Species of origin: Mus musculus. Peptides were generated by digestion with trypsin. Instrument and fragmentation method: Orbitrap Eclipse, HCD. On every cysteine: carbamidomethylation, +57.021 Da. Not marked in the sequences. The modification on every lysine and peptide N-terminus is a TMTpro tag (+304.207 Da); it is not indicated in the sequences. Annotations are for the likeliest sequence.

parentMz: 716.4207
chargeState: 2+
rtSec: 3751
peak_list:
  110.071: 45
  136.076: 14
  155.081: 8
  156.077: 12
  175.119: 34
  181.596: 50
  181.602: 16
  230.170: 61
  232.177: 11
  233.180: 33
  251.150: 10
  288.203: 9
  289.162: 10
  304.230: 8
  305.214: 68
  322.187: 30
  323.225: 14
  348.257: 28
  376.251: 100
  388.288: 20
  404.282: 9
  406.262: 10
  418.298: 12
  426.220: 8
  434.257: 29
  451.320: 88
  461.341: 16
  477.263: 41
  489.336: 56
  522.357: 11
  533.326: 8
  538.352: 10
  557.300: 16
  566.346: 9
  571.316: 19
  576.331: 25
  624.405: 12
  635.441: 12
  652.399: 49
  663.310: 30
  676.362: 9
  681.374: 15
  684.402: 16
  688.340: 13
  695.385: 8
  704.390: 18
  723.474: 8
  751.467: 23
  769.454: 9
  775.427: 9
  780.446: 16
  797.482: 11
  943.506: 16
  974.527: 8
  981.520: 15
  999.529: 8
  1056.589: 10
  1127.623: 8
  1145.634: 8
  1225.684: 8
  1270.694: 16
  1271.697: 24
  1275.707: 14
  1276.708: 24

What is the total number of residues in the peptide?
The peptide is 7 residues long.

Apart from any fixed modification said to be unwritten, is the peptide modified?
Yes (formylation on S5).

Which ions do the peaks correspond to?
y1	451.320
y2	566.346
y3	681.374
y4	780.446
y5	943.506
y6	1056.589
b1	376.251
b2	489.336
b3	652.399
b4	751.467
b6	981.520
a1	348.257
a2	461.341
a3	624.405
a4	723.474
immonium Y	136.076
tag ion	305.214

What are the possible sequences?
ALYVS(fo)DK (90%)